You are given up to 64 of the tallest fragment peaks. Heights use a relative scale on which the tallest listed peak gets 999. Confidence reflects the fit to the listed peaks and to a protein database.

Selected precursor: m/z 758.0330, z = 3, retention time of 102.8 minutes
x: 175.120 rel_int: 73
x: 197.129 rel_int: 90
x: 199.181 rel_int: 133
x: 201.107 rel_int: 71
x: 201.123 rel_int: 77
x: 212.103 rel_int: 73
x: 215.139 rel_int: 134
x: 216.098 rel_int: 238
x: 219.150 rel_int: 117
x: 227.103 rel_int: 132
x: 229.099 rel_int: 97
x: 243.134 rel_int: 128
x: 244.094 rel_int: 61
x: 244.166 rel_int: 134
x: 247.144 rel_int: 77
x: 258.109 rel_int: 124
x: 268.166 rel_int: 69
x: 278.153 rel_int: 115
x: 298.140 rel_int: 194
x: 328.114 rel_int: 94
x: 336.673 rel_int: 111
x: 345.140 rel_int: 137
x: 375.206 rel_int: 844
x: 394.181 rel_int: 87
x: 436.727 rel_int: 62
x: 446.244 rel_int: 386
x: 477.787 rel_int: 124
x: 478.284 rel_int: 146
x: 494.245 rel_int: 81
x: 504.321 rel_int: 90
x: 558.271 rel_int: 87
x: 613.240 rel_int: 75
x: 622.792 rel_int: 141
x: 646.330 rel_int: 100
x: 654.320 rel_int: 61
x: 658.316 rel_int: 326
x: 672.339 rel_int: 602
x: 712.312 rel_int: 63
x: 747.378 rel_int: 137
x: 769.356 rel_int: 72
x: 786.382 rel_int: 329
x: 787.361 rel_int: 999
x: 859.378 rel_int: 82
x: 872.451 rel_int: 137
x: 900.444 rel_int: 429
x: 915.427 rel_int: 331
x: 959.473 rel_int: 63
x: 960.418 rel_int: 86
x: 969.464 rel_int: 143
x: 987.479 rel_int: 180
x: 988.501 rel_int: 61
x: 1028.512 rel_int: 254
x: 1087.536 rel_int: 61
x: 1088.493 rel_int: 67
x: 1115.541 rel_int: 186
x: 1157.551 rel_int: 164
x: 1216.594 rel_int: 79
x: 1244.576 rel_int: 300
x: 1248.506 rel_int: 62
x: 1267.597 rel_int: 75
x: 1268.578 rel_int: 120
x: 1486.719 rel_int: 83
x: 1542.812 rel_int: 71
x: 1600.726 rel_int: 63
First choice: LRDGTDEISQELENPEAPMK (firm)
Precursor error: +3.6 ppm
Matched intensity: 78%
Bond coverage: 12 of 19
From protein: Large ribosomal subunit protein bL28m (mrpl-28, O76606)
Location: 265-284
Order not fixed by the main ion series: L1-D6, P15-E16, M19-K20
Ion assignments: 201.107 [int PM-CO], 201.123 [int IS], 212.103 [int NP], 215.139 [int EI-CO], 216.098 [int SQ], 227.103 [int PE], 229.099 [int PM], 243.134 [int EI], 244.094 [int EN], 258.109 [int QE], 278.153 [y2], 298.140 [int PEA], 336.673 [y6++], 345.140 [int SQE], 375.206 [y3], 394.181 [b7++], 446.244 [y4], 494.245 [b9++], 558.271 [b10++], 622.792 [b11++], 658.316 [b6], 672.339 [y6], 769.356 [b7-H2O], 786.382 [y7], 787.361 [b7], 872.451 [a8], 900.444 [b8], 915.427 [y8], 969.464 [b9-H2O], 987.479 [b9], 1028.512 [y9], 1087.536 [a10], 1115.541 [b10], 1157.551 [y10], 1244.576 [b11], 1267.597 [y11-H2O], 1268.578 [y11-NH3], 1486.719 [b13]

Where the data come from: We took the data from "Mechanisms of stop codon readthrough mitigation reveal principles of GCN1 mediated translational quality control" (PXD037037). The study's record names Caenorhabditis elegans and Homo sapiens. The peptides result from digestion with trypsin. Measured on Q Exactive HF (HCD).